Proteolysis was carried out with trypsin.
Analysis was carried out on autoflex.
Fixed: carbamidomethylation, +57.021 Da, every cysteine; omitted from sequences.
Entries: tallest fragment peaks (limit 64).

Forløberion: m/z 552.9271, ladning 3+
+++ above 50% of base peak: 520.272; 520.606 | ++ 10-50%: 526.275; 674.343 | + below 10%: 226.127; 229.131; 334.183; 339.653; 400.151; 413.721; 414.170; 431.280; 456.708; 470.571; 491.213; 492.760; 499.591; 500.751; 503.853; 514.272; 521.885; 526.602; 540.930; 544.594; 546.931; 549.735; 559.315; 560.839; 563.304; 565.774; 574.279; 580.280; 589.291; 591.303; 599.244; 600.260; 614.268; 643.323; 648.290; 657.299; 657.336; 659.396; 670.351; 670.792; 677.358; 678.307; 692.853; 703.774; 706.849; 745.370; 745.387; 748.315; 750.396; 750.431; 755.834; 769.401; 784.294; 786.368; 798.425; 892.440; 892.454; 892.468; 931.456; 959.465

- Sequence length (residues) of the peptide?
  The peptide is 14 residues long.

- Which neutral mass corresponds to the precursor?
  M = (m/z − 1.00728) × 3 = 1655.759 Da.

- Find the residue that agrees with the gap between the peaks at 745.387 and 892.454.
  That is a gap of 147.067, so it matches phenylalanine (F) (residue mass 147.068).

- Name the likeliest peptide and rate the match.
  RS(+79.97)RPTSFADELAAR (0.90)

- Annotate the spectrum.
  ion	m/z
y5	559.315
y6	674.343
y7	745.387
y8	892.454
y11(2+)	589.291
b5	678.307
b5(2+)	339.653
b7(2+)	456.708
b9(2+)	549.735
b10(2+)	614.268
b11(2+)	670.792
y2-17	229.131
y11-18(2+)	580.280
b2-98	226.127
b6-17	748.315
b6-98(2+)	334.183
b9-98(2+)	500.751
b12-98(2+)	657.336
b13-98(2+)	692.853
precursor-98(3+)	520.272
precursor-18(3+)	546.931
precursor-98(3+) 13C	520.606

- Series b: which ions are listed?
  b5, b7, b9, b10 and b11.

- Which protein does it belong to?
  WASH complex subunit 2A (WASHC2A, Q641Q2), residues 283 to 296 (not unique: other genes encoding it, 1).

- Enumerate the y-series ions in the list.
  y5, y6, y7, y8 and y11.